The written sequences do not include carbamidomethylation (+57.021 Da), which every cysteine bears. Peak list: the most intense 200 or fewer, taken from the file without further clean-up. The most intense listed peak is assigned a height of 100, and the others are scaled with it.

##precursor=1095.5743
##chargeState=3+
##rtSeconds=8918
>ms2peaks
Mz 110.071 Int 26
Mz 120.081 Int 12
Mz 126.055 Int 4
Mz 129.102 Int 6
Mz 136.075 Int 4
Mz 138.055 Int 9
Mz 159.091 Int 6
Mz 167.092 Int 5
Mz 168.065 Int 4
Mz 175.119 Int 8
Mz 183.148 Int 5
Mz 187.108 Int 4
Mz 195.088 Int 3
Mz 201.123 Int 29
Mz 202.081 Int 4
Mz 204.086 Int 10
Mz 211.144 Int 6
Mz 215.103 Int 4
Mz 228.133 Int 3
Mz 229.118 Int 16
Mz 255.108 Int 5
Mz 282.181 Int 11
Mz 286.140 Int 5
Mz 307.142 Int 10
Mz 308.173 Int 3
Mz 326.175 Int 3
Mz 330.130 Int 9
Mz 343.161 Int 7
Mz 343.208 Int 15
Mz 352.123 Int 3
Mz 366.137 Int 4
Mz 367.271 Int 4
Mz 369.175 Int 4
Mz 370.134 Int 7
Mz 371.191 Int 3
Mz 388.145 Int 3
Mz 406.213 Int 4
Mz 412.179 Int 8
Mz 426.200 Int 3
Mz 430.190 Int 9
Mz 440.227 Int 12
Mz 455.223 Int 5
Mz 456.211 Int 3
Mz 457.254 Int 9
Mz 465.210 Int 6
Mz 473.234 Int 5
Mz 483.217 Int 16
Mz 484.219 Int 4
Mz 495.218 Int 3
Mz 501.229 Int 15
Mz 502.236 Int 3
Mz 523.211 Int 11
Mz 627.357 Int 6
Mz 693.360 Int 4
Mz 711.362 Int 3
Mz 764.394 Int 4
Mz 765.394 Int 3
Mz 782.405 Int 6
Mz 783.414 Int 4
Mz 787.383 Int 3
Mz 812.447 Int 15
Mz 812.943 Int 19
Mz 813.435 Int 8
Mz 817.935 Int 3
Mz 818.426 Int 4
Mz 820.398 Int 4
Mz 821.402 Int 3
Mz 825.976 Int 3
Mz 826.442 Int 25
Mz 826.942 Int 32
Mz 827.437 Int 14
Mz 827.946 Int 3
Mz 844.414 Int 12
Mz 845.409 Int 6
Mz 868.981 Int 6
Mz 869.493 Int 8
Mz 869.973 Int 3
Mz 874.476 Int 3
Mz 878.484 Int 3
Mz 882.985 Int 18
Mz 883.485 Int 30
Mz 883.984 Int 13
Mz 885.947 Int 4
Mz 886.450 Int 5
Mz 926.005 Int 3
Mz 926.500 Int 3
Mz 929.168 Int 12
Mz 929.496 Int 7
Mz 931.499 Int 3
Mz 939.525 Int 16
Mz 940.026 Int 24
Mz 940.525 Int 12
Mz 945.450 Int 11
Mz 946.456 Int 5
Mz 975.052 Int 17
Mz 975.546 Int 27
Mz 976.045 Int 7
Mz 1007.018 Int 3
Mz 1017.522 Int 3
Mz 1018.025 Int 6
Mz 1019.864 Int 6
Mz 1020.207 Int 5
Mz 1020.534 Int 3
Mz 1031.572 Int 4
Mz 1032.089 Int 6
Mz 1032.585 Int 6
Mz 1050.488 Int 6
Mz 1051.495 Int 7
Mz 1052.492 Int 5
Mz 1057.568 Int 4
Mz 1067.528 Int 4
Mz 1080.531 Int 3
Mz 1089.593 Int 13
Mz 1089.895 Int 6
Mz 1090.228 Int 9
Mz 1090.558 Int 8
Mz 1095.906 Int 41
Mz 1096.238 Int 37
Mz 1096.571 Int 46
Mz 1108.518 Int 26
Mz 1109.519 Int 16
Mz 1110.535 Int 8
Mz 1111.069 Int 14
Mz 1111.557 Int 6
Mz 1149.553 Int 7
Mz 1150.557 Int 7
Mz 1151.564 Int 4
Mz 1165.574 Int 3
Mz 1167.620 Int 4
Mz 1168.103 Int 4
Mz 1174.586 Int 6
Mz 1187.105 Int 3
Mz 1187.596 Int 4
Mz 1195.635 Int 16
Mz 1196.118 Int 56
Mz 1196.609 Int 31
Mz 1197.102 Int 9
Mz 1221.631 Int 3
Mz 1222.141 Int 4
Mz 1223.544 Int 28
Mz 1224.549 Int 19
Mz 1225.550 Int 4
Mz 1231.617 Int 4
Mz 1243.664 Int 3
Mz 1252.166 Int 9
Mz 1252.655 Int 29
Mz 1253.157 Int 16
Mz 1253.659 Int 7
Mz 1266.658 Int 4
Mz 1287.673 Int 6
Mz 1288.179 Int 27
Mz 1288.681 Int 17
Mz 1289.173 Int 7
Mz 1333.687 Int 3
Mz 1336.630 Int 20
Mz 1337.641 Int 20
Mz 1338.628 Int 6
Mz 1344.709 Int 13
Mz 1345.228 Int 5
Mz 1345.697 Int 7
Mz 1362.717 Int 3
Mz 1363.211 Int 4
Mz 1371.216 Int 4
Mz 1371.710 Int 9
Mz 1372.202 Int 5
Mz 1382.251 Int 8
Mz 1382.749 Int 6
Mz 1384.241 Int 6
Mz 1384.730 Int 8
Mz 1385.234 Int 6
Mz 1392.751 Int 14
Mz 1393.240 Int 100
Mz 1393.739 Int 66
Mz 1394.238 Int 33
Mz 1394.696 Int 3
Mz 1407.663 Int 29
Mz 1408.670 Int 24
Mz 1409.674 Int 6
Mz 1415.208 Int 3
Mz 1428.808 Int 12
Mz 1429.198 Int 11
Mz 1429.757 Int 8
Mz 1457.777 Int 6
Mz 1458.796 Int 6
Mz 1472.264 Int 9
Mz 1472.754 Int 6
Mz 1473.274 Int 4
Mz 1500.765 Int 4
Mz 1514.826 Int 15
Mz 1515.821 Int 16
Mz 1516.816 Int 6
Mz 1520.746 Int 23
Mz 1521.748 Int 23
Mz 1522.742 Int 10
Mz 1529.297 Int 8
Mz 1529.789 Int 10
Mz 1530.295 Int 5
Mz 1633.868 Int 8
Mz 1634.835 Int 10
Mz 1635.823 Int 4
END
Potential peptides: unidentified

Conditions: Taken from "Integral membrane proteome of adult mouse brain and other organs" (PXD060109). Species: Mus musculus. Digest: trypsin.